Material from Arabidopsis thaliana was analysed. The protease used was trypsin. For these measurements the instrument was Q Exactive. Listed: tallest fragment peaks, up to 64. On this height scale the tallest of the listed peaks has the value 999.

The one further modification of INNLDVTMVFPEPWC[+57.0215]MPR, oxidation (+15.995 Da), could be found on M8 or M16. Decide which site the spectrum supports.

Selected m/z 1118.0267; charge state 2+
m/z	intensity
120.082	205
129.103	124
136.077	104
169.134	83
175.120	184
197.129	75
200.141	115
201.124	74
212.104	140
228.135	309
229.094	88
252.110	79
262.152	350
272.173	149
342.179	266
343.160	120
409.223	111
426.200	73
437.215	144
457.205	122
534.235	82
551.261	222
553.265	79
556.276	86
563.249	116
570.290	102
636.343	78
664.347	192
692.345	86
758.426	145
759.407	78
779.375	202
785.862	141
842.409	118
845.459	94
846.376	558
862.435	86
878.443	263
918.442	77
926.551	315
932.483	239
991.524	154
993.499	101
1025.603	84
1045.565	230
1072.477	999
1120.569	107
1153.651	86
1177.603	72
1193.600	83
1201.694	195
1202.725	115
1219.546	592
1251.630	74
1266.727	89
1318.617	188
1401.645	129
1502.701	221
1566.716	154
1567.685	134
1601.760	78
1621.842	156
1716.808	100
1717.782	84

What is seen for y6 at 846.376, y8 at 1072.477 and y9 at 1219.546 fits M8 and does not fit M16. So it is M8: INNLDVTM[+15.9949]VFPEPWC[+57.0215]MPR.

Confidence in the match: 99%
Peak labels:
* 120.08 = Imm-F
* 175.12 = y1
* 200.14 = a2
* 228.14 = b2
* 272.17 = y2
* 342.18 = b3
* 457.21 = internal-NNLD
* 553.27 = b5-NH3
* 563.25 = y4
* 570.29 = b5
* 846.38 = y6
* 1072.48 = y8
* 1219.55 = y9
* 1318.62 = y10
* 1401.65 = y11-CH4SO
* 1502.70 = y12-CH4SO
* 1601.76 = y13-CH4SO
* 1716.81 = y14-CH4SO